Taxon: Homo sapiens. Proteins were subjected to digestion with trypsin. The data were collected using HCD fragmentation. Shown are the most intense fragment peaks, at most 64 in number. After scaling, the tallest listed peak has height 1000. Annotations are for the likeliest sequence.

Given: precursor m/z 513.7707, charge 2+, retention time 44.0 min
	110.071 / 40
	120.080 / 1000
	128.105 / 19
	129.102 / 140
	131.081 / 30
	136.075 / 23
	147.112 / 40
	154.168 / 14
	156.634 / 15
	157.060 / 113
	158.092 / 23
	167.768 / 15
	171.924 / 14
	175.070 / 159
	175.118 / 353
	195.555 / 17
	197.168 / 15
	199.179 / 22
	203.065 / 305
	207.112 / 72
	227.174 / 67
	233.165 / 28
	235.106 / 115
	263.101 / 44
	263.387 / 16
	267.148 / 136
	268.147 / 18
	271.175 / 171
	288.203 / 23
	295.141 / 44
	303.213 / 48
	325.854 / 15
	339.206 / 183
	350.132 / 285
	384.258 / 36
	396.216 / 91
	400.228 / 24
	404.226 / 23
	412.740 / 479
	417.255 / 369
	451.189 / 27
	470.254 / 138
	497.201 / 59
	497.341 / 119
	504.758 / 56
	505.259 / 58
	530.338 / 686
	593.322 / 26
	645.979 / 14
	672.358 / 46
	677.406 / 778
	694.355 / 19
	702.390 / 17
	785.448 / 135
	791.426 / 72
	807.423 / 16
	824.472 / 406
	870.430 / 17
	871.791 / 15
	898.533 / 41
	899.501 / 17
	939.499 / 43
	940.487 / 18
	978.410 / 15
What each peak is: 120.080 -> F immonium, 677.406 -> y5, 530.338 -> y4, 412.740 -> y6^2, 824.472 -> y6, 417.255 -> y3, 175.118 -> y1, 203.065 -> b2, 350.132 -> b3, 339.206 -> y5^2, 175.070 -> a2, 470.254 -> y7^2, 267.148 -> int. FF-CO, 235.106 -> int. DF-CO, 497.201 -> b4, 505.259 -> p-NH3^2, 504.758 -> p-H2O^2, 303.213 -> y2, 263.101 -> int. DF, 295.141 -> int. FF, 939.499 -> y7, 400.228 -> y3-NH3, 404.226 -> y6-NH3^2, 158.092 -> y1-NH3
Top hit: SDFFINKR
Confidence: 99%
Modified residues: none | Monoisotopic mass: 1025.5294 Da | Matched intensity: 78% | Protein: Probable E3 ubiquitin-protein ligase HERC4 (HERC4, Q5GLZ8) | Protein positions: 28-35 | Organism: Homo sapiens